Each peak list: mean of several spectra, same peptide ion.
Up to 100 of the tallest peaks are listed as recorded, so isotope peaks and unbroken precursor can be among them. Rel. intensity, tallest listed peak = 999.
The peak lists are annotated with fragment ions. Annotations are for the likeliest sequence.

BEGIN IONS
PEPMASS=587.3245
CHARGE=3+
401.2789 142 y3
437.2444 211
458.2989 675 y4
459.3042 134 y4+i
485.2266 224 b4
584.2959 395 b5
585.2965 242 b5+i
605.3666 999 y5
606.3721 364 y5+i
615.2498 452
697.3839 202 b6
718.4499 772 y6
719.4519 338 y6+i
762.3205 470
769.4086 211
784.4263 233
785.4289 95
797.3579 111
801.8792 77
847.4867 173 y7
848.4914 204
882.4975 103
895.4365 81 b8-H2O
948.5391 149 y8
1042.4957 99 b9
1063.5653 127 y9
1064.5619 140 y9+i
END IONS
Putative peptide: VQQEVIDTELFGLLR
Probability: 99%
Modified residues: none
Elemental formula: C79H130N20O25
Backbone bonds with an ion: 9 of 14

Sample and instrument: Material from Zea mays was analysed. Fragmentation mode: CID.